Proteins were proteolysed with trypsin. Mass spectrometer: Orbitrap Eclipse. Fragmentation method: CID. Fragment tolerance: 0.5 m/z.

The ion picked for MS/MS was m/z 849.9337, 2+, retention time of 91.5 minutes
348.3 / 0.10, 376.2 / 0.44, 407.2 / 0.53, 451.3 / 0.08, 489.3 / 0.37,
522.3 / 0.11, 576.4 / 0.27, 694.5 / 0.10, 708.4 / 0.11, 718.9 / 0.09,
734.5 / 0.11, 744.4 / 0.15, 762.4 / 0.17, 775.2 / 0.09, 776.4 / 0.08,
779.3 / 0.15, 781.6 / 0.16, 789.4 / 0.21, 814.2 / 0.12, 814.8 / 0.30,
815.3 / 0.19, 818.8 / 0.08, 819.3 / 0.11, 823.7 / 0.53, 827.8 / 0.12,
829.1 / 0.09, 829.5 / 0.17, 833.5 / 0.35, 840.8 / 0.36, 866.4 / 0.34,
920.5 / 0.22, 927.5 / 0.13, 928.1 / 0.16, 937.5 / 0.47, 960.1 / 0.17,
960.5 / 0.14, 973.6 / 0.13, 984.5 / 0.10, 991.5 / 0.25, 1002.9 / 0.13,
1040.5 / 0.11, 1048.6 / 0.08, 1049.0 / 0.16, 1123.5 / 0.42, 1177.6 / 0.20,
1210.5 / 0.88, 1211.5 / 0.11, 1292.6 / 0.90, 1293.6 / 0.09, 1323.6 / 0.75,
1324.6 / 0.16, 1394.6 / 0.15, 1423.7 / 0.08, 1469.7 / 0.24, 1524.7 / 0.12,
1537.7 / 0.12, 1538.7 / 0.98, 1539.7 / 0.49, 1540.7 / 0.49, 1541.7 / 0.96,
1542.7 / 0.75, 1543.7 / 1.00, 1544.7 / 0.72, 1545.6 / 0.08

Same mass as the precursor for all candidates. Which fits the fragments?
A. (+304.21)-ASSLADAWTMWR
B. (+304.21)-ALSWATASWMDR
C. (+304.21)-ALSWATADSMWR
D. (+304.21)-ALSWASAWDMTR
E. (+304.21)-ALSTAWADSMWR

Answer: D ((+304.21)-ALSWASAWDMTR).

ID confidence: 0.99
Explained peaks: y3+ at 407.2; y4+ at 522.3; y5+ at 708.4; y6+ at 779.3; y7+ at 866.4; y8+ at 937.5; y9+ at 1123.5; y10+ at 1210.5; y11+ at 1323.6; b1+ at 376.2; b2+ at 489.3; b3+ at 576.4; b5+ at 833.5; b6+ at 920.5; b7+ at 991.5; b8+ at 1177.6; b9+ at 1292.6; b10+ at 1423.7; b11+ at 1524.7; b4-H2O+ at 744.4; b7-H2O+ at 973.6; a1+ at 348.3; a4+ at 734.5; b4+ or y6-NH3+ at 762.4; prec-H2O++ at 840.8; y10+ 13C at 1211.5; b9+ 13C at 1293.6; y11+ 13C at 1324.6